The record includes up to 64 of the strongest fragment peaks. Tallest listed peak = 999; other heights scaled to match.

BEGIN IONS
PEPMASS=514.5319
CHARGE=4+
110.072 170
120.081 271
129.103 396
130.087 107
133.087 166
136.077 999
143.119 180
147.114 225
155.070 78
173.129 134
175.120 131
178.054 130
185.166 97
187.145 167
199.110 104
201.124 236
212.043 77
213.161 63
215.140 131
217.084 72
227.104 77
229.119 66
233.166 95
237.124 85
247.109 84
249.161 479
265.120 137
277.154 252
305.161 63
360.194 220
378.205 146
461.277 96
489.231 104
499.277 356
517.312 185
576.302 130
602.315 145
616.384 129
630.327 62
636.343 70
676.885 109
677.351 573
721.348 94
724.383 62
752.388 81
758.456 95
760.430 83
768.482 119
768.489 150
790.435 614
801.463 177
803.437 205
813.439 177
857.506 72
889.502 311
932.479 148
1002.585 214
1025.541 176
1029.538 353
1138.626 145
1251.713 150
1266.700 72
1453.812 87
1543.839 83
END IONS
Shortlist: {"SSKGELTTLIHQLQEKDK": "99%"}
Modifications: none | Precursor mass error: -1.1 ppm | Intensity explained: 19% | Backbone bonds with an ion: 9 of 17 | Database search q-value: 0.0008 | Protein match: Kinectin (KTN1, Q86UP2) | Residues: 322-339 | Protein's organism: Homo sapiens | Precursor neutral mass: 2054.098 Da | Residues whose order the peaks leave open: S1-G4, H11-Q12, L13-D17
Ions assigned: 147.114 -> y(1), 760.430 -> y(6), 1025.541 -> y(8), 1138.626 -> y(9), 1251.713 -> y(10), 676.885 -> y(11)++, 1453.812 -> y(12), 360.194 -> b(4), 489.231 -> b(5), 602.315 -> b(6), 129.103 -> y(1)-H2O, 130.087 -> y(1)-NH3, 110.072 -> immonium H

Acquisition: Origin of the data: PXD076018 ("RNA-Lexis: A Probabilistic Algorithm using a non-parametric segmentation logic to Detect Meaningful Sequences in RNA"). Species of origin: Homo sapiens. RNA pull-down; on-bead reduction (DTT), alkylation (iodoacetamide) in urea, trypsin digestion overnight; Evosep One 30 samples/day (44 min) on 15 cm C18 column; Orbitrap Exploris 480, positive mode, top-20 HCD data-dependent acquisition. Enzymatic digestion was performed using trypsin. Data were collected on Orbitrap Exploris 480. Fragment peaks have been charge-reduced to 1+ wherever their charge could be determined.